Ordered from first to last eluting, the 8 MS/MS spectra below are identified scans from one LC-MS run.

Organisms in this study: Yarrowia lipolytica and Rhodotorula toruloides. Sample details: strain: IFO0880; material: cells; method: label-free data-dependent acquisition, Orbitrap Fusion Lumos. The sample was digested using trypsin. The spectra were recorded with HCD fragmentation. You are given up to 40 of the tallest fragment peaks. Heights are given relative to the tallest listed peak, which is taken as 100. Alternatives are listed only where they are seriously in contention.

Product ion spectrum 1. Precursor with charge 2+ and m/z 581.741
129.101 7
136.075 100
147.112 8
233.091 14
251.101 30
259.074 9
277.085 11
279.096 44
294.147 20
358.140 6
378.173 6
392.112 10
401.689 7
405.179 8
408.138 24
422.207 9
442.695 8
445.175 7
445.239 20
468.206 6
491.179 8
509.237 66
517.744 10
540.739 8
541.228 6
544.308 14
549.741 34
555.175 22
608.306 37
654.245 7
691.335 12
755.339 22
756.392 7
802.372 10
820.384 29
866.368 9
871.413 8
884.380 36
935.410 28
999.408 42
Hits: {"YDEM[Oxidation]VSQM[Oxidation]K": 0.99}
Theoretical neutral mass: 1161.4682 Da
Cleavages seen: 8 of 8
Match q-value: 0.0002
Marked peaks: 136.075 (imm Y) | 509.237 (y4) | 279.096 (b2) | 999.408 (y8) | 608.306 (y5) | 884.380 (y7) | 549.741 (p-CH4SO++) | 251.101 (a2) | 820.384 (y7-CH4SO) | 935.410 (y8-CH4SO) | 408.138 (b3) | 755.339 (y6) | 555.175 (b4) | 294.147 (y2) | 445.239 (y4-CH4SO) | 544.308 (y5-CH4SO) | 277.085 (EM[Oxidation] internal) | 392.112 (DEM[Oxidation] internal) | 866.368 (y7-H2O) | 259.074 (EM[Oxidation]-H2O internal) | 422.207 (y3) | 405.179 (y3-NH3) | 491.179 (b4-CH4SO) | 442.695 (y7++) | 147.112 (y1) | 129.101 (y1-H2O) | 654.245 (b5) | 378.173 (y6++)

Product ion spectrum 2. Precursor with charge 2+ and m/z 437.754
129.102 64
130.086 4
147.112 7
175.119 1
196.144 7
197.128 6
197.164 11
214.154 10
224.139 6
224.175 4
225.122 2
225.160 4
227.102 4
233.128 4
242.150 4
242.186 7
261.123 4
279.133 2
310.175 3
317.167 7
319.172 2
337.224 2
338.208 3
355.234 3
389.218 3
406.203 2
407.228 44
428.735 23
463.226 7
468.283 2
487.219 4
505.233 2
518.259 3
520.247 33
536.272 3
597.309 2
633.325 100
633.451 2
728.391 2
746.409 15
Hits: {"KLPEPYK": 0.99}
Theoretical neutral mass: 873.4960 Da
Cleavages seen: 6 of 6
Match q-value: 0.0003
Marked peaks: 633.325 (y5) | 129.102 (y1-H2O) | 407.228 (y3) | 746.409 (y6) | 317.167 (y5++) | 242.186 (b2) | 147.112 (y1) | 261.123 (PY internal) | 227.102 (PE internal) | 224.175 (b2-H2O) | 225.160 (b2-NH3) | 233.128 (PY-CO internal) | 130.086 (y1-NH3) | 487.219 (PEPY internal) | 310.175 (y2) | 518.259 (y4-H2O) | 389.218 (y3-H2O) | 536.272 (y4) | 468.283 (b4) | 728.391 (b6)
Likely also present: QLLGGSSGR (2+), giving 175.119 (y1) | 242.150 (b2) | 319.172 (y3) | 355.234 (b3) | 406.203 (y4) | 463.226 (y5) | 520.247 (y6)

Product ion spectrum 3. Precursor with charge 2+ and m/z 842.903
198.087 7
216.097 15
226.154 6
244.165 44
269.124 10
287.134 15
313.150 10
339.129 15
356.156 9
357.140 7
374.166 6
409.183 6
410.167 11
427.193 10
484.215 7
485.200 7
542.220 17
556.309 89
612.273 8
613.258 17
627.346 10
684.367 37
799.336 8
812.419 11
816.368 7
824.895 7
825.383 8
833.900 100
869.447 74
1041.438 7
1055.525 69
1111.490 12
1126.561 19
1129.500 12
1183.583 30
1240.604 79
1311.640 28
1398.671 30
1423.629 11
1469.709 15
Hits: {"QSASAGGAWGQGAPSQPK": 0.99}
Theoretical neutral mass: 1683.7965 Da
Cleavages seen: 13 of 17
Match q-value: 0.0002
Marked peaks: 833.900 (p-H2O++) | 556.309 (y5) | 1240.604 (y13) | 869.447 (y9) | 1055.525 (y10) | 244.165 (y2) | 684.367 (y7) | 1398.671 (y15) | 1183.583 (y12) | 1311.640 (y14) | 1126.561 (y11) | 613.258 (b8-NH3) | 542.220 (b7-NH3) | 216.097 (b2) | 1469.709 (y16) | 287.134 (b3) | 1111.490 (b13-H2O) | 1129.500 (b13) | 812.419 (y8) | 1423.629 (b16-H2O) | 269.124 (b3-H2O) | 627.346 (y6) | 427.193 (b5-H2O) | 313.150 (PSQ internal) | 356.156 (b4-H2O) | 612.273 (b8-H2O) | 799.336 (b9-NH3) | 1041.438 (b12-NH3) | 357.140 (b4-NH3) | 198.087 (b2-H2O) | 485.200 (b6-NH3) | 816.368 (b9) | 484.215 (b6-H2O) | 226.154 (y2-H2O) | 374.166 (b4)

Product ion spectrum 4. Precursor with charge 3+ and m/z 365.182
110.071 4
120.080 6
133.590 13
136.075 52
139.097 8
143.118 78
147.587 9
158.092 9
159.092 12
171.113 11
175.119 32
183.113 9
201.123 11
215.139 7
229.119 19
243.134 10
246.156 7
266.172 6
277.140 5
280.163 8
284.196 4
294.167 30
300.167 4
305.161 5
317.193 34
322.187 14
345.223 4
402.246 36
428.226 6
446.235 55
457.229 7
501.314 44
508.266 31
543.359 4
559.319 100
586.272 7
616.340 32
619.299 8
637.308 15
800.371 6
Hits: {"RHYEWFR": 0.99}
Theoretical neutral mass: 1092.5253 Da
Cleavages seen: 5 of 6
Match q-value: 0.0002
Marked peaks: 136.075 (imm Y) | 175.119 (y1) | 508.266 (y3) | 294.167 (b2) | 229.119 (b3++) | 637.308 (y4) | 322.187 (y2) | 159.092 (imm W) | 158.092 (y1-NH3) | 147.587 (b2++) | 619.299 (y4-H2O) | 586.272 (b4) | 457.229 (b3) | 120.080 (imm F) | 266.172 (a2) | 800.371 (y5) | 305.161 (y2-NH3) | 277.140 (b2-NH3) | 110.071 (imm H)

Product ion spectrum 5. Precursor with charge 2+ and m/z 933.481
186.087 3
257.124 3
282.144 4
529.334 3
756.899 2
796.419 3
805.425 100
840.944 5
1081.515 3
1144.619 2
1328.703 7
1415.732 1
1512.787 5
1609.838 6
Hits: {"NAAPPSPSPTSTSAAPATIK": 0.90}
Theoretical neutral mass: 1864.9531 Da
Cleavages seen: 7 of 19
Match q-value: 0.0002
Marked peaks: 805.425 (y17++) | 1328.703 (y14) | 1609.838 (y17) | 840.944 (y18++) | 1512.787 (y16) | 282.144 (PPS internal) | 796.419 (y17-H2O++) | 529.334 (y5) | 186.087 (b2) | 257.124 (b3) | 1144.619 (y12) | 756.899 (y16++) | 1415.732 (y15)

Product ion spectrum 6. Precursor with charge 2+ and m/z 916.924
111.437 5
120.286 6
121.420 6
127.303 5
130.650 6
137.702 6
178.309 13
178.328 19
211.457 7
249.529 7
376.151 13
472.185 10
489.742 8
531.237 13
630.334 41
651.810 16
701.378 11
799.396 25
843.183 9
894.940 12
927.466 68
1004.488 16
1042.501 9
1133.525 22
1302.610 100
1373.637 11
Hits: {"SDVSAAPYDPEAPPFNR": 0.90}
Theoretical neutral mass: 1831.8377 Da
Cleavages seen: 6 of 16
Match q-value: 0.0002
Marked peaks: 1302.610 (y11) | 927.466 (y8) | 630.334 (y5) | 651.810 (y11++) | 531.237 (b6) | 376.151 (PYD internal) | 1373.637 (y12) | 701.378 (y6) | 1042.501 (y9)

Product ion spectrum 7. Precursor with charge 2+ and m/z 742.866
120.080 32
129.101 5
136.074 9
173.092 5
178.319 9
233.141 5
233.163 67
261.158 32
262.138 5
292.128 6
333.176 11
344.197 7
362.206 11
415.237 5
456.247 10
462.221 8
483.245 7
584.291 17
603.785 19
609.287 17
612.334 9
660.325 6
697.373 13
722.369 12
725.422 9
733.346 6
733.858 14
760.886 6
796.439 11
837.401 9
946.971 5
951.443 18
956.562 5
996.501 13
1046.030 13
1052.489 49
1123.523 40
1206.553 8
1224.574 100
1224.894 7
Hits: {"FLTATNDIFEADK": 0.99}
Theoretical neutral mass: 1483.7195 Da
Cleavages seen: 10 of 12
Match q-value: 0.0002
Marked peaks: 1224.574 (y11) | 233.163 (a2) | 1052.489 (y9) | 1123.523 (y10) | 120.080 (imm F) | 261.158 (b2) | 603.785 (y11-H2O++) | 951.443 (y8) | 609.287 (y5) | 733.858 (p-H2O++) | 722.369 (y6) | 333.176 (y3) | 362.206 (b3) | 837.401 (y7) | 462.221 (y4) | 1206.553 (b11-NH3) | 344.197 (b3-H2O) | 660.325 (y12-H2O++) | 262.138 (y2) | 129.101 (y1-H2O) | 415.237 (b4-H2O) | 173.092 (TA internal)

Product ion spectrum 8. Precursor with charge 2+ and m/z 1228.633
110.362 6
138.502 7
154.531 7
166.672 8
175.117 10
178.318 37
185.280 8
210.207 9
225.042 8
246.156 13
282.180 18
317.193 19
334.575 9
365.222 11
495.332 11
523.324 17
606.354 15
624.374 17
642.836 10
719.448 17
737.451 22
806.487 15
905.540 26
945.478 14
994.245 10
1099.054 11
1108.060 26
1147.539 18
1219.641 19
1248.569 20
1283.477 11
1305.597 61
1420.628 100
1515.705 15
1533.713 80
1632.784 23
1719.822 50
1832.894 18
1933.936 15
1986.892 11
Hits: {"LGAPIATLSVLDGTSDSGEQQVAAR": 0.99}
Theoretical neutral mass: 2455.2554 Da
Cleavages seen: 14 of 24
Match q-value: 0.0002
Marked peaks: 1420.628 (y14) | 1533.713 (y15) | 1305.597 (y13) | 1719.822 (y17) | 1108.060 (y22++) | 905.540 (b10-H2O) | 1632.784 (y16) | 737.451 (b8) | 1248.569 (y12) | 317.193 (y3) | 1219.641 (p-H2O++) | 282.180 (API internal) | 1832.894 (y18) | 1147.539 (y11) | 719.448 (b8-H2O) | 523.324 (b6) | 624.374 (b7) | 1515.705 (y15-H2O) | 1933.936 (y19) | 806.487 (b9-H2O) | 606.354 (b7-H2O) | 945.478 (y9) | 246.156 (y2) | 1099.054 (y22-H2O++) | 495.332 (a6) | 175.117 (y1)